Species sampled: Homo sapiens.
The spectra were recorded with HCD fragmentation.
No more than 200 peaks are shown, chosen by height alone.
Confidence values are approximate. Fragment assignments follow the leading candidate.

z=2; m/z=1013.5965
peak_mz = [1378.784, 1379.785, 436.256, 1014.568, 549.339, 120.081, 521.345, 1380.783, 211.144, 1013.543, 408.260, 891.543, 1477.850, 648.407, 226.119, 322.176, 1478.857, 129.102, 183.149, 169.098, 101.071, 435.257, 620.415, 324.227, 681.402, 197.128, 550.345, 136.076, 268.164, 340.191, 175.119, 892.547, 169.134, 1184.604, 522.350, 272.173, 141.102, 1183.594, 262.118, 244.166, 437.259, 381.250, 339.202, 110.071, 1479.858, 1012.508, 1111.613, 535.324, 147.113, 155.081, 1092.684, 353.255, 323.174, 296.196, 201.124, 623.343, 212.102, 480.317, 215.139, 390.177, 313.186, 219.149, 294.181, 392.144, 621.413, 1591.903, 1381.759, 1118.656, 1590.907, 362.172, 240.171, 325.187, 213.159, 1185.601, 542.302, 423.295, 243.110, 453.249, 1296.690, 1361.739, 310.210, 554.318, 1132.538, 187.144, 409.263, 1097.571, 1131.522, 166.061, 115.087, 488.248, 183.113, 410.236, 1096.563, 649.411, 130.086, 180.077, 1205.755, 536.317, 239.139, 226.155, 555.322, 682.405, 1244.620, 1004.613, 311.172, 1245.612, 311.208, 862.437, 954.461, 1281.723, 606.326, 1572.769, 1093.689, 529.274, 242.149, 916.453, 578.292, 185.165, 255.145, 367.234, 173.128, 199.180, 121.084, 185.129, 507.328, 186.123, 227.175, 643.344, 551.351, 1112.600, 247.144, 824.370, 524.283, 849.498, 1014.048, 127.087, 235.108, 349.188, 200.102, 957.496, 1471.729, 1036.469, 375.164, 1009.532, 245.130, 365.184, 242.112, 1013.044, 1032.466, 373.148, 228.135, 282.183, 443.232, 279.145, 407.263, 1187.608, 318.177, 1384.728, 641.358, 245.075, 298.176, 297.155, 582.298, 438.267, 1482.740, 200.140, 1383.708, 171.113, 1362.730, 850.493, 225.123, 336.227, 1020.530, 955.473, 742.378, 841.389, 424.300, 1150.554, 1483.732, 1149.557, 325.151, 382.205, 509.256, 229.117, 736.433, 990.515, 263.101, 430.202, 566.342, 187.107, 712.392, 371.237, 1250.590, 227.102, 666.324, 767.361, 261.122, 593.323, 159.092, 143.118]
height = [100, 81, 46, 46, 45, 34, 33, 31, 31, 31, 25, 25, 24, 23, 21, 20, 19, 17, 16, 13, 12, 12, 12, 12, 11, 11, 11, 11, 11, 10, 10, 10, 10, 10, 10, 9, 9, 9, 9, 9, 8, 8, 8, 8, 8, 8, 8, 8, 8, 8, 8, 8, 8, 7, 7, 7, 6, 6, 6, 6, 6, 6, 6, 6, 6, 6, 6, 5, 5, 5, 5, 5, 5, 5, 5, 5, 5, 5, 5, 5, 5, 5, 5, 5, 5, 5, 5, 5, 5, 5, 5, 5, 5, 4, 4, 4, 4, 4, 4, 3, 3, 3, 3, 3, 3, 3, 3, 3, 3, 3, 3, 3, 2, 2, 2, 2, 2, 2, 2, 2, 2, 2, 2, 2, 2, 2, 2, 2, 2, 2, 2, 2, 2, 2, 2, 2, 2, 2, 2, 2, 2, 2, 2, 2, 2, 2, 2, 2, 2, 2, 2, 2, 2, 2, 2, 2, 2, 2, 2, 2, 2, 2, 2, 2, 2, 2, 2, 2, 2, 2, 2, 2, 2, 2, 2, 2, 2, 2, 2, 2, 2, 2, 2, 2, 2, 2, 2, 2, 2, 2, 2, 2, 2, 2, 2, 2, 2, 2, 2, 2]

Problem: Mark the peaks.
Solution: 175.119 -> y1 +R, 272.173 -> y2 +P, 371.237 -> y3 +V, 681.402 -> y7, 891.543 -> y9 +PL, 1004.613 -> y10 +L, 1118.656 -> y11 +N, 1281.723 -> y12 +Y, 641.358 -> y12++, 1378.784 -> y13 +P, 1477.850 -> y14 +V, 1590.907 -> y15 +I, 169.098 -> b2 +PA, 226.119 -> b3 +G, 323.174 -> b4 +P, 436.256 -> b5 +L, 549.339 -> b6 +I, 648.407 -> b7 +V, 255.145 -> y2-NH3, 1361.739 -> y13-NH3, 141.102 -> a2, 408.260 -> a5, 521.345 -> a6, 620.415 -> a7, 212.102 -> int. PGG, 268.164 -> int. GPL, 296.196 -> int. VVP, 310.210 -> int. IVP, 311.172 -> int. PGGV, 313.186 -> int. GGVV, 324.227 -> int. PLI, 325.187 -> int. NLP, 339.202 -> int. AGPL, 375.164 -> int. PYN, 381.250 -> int. GPLI, 410.236 -> int. PGGVV, 423.295 -> int. PLIV, 488.248 -> int. PYNL, 136.076 -> Imm-Y, 409.263 -> a5 isotope, 424.300 -> int. PLIV isotope, 437.259 -> b5 isotope, 438.267 -> b5 2nd isotope, 522.350 -> a6 isotope, 550.345 -> b6 isotope, 551.351 -> b6 2nd isotope, 649.411 -> b7 isotope, 682.405 -> y7 isotope, 892.547 -> y9 isotope, 1379.785 -> y13 isotope, 1380.783 -> y13 2nd isotope, 1478.857 -> y14 isotope, 1479.858 -> y14 2nd isotope, 1591.903 -> y15 isotope

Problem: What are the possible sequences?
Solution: PAGPLIVPYNLPLPGGVVPR
How sure: 99%
Next best: none in contention

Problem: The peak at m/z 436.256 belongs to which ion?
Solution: Identity of m/z 436.256: b5 - the first 5 residues (PAGPL), charge 1+.

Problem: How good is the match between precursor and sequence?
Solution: From the calculated m/z, 1013.5960, an error of +0.5 ppm follows.